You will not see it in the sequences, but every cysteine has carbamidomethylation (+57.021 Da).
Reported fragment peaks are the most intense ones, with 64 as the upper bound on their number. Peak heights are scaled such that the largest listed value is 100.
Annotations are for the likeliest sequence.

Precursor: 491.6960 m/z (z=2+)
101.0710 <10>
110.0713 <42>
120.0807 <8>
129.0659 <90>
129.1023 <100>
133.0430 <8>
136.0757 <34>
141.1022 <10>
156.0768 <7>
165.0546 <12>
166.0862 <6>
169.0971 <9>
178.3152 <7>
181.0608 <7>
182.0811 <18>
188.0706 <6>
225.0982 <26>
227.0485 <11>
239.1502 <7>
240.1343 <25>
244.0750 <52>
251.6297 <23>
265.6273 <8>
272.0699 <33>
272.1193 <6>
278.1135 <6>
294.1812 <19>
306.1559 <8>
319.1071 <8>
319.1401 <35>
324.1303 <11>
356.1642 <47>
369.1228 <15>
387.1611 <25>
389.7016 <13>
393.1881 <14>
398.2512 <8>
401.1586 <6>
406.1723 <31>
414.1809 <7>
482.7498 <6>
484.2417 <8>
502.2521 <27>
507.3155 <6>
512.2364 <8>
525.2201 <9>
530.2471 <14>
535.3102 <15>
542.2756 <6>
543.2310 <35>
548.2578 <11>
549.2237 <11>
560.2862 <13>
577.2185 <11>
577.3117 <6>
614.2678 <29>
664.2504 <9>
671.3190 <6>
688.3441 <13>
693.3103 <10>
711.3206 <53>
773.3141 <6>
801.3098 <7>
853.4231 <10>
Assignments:
182.0811 → y1 +Y
319.1401 → y2 +H
406.1723 → y3 +S
543.2310 → y4 +H
272.1193 → y4^2
614.2678 → y5 +A
711.3206 → y6 +P
356.1642 → y6^2
272.0699 → b2 +(pyro)-QC
369.1228 → b3 +P
577.2185 → b5 +AH
664.2504 → b6 +S
801.3098 → b7 +H
401.1586 → b7^2
525.2201 → y4-18
693.3103 → y6-18
244.0750 → a2
549.2237 → a5
773.3141 → a7
141.1022 → PA-28 internal
169.0971 → PA internal
225.0982 → HS internal
306.1559 → PAH internal
393.1881 → PAHS internal
530.2471 → PAHSH internal
101.0710 → Imm-Q
110.0713 → Imm-H
133.0430 → Imm-C(cam)
136.0757 → Imm-Y
Proposed sequence: (pyro)-QCPAHSHY - 0.99
Modified residues: cyclisation to pyroglutamate on the N-terminus
Elemental formula: C42H55N13O13S
Share of listed intensity explained: 52%
Bond coverage: 6 of 7
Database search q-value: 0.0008
Taxon: Homo sapiens
Neutral mass: 981.377 Da
Stretches of unproven order: Q1-C2

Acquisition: The material is from Homo sapiens. Experimental condition: method: Orbitrap Fusion Lumos, chymotrypsin digest, EThcD. Peptides were generated by digestion with chymotrypsin. Precursors were fragmented using HCD.